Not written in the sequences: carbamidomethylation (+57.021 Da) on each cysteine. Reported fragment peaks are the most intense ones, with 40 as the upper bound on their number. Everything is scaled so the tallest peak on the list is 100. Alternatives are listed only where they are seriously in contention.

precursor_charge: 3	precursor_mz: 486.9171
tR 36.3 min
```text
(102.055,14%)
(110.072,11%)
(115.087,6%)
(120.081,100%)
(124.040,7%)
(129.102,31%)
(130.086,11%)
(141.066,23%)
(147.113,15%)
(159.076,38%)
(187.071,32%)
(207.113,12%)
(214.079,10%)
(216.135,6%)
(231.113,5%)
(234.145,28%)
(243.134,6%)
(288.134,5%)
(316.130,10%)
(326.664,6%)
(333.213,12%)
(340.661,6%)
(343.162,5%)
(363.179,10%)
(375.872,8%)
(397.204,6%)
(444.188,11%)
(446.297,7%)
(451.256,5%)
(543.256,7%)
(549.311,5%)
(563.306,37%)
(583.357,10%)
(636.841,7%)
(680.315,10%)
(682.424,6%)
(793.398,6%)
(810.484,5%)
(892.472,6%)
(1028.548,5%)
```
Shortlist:
1. GEFPW[Dioxidation]QVHLVSK (strong)
Formula: C68H99N17O19; Theoretical neutral mass: 1457.7303 Da; Error: -0.6 ppm; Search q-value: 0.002; Observed mass: 1457.729 Da; Stretches of unproven order: G1-E2
Annotated peaks: 120.081 Imm-F, 159.076 a(2), 563.306 y(9)++, 187.071 b(2), 129.102 y(1)-H2O, 234.145 y(2), 147.113 y(1), 102.055 Imm-E, 333.213 y(3), 110.072 Imm-H, 444.188 int(PW[Dioxidation]Q), 130.086 y(1)-NH3, 316.130 b(3)-H2O, 680.315 int(PW[Dioxidation]QVH), 583.357 y(5), 375.872 y(9)+++, 636.841 y(10)++, 543.256 int(PW[Dioxidation]QV), 446.297 y(4), 216.135 y(2)-H2O, 682.424 y(6), 793.398 int(PW[Dioxidation]QVHL), 1028.548 y(8), 810.484 y(7)

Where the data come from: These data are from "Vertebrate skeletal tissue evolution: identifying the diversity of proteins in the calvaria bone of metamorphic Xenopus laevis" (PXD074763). The sample derives from Xenopus laevis. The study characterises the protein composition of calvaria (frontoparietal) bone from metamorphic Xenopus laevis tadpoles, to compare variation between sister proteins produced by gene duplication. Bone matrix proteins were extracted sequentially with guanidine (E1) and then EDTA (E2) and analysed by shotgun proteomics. Experimental condition: material: calvaria bone (frontoparietal); time: stage NF60 (metamorphic tadpole). Proteolysis: trypsin. Instrument: Q Exactive HF-X, HCD.